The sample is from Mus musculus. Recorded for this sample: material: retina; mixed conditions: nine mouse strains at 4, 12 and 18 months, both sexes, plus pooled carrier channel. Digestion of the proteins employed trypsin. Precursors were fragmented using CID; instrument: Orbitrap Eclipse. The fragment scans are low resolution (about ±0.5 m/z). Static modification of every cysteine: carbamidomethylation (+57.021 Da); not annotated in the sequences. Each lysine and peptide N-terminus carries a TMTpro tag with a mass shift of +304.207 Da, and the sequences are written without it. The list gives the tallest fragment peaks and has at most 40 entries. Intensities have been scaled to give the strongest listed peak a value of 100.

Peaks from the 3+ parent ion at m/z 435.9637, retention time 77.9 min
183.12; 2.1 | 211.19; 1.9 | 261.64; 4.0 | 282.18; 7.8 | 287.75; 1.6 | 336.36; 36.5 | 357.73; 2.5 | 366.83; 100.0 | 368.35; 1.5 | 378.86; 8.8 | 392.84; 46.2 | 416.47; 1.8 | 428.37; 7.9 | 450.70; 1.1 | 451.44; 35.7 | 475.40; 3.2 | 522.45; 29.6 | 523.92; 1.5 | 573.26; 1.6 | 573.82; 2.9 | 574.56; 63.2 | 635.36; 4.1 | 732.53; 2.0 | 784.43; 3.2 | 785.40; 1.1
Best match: GIVPLAK
Match probability: 0.99
Chemical formula: C49[13C]14H110N10[15N]4O14
Theoretical neutral mass: 1304.8677 Da
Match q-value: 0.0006
Protein match: Protein disulfide-isomerase A3 (Pdia3, P27773)
Protein's organism: Mus musculus
Order taken from the database: G1-I2
Labelled peaks: 451.44 (y1 +K), 522.45 (y2 +A), 261.64 (y2++), 635.36 (y3 +L), 732.53 (y4 +P), 366.83 (y4++), 475.40 (b2 +GI), 574.56 (b3 +V), 336.36 (b4++ +P), 784.43 (b5 +L), 392.84 (b5++), 428.37 (b6++ +A), 785.40 (b5 isotope)